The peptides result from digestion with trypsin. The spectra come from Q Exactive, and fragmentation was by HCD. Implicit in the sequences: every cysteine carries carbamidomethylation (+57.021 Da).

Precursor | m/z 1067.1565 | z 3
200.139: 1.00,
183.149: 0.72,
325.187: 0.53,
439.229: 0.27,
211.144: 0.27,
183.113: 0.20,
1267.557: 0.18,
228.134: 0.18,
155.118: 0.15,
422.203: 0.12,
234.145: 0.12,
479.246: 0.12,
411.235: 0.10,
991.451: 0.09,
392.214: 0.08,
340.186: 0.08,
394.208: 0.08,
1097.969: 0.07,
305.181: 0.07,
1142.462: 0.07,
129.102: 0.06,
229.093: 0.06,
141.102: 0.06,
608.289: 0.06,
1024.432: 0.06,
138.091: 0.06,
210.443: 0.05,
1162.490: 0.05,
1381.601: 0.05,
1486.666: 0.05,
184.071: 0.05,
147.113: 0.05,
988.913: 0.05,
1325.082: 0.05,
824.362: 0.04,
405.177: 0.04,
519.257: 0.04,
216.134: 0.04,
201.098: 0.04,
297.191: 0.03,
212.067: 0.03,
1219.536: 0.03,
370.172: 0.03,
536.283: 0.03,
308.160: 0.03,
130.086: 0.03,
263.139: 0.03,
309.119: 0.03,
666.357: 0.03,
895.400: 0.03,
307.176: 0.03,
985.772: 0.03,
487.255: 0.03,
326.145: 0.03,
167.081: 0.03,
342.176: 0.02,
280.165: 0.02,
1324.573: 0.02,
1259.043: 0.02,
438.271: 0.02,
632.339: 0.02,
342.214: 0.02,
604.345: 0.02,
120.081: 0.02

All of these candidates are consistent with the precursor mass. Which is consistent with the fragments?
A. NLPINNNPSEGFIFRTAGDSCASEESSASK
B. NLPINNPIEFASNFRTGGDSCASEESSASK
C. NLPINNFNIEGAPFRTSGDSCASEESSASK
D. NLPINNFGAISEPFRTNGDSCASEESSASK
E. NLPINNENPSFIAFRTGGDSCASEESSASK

Candidate B: NLPINNPIEFASNFRTGGDSCASEESSASK. Count the b and y ions that match: 17 for A, 21 for B, 17 for C, 17 for D and 17 for E.

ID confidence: 0.99
Fragment annotation:
| m/z | ion |
|---|---|
| 147.113 | y1 |
| 234.145 | y2 |
| 305.181 | y3 |
| 392.214 | y4 |
| 479.246 | y5 |
| 608.289 | y6 |
| 824.362 | y8 |
| 895.400 | y9 |
| 1142.462 | y11 |
| 988.913 | y19(2+) |
| 1024.432 | y20(2+) |
| 1097.969 | y21(2+) |
| 1162.490 | y22(2+) |
| 1267.557 | y24(2+) |
| 1324.573 | y25(2+) |
| 1381.601 | y26(2+) |
| 1486.666 | y28(2+) |
| 991.451 | y28(3+) |
| 228.134 | b2 |
| 325.187 | b3 |
| 438.271 | b4 |
| 666.357 | b6 |
| 129.102 | y1-18 |
| 130.086 | y1-17 |
| 216.134 | y2-18 |
| 1259.043 | y24-17(2+) |
| 307.176 | b3-18 |
| 308.160 | b3-17 |
| 200.139 | a2 |
| 297.191 | a3 |
| 183.149 | LP-28 internal |
| 201.098 | NN-28 internal |
| 211.144 | LP internal |
| 229.093 | NN internal |
| 326.145 | NNP internal |
| 340.186 | PIE internal |
| 342.176 | INN internal |
| 439.229 | PINN internal |
| 487.255 | PIEF internal |
| 536.283 | PINNP internal |
| 120.081 | immonium F |
| 1325.082 | y25(2+) 13C |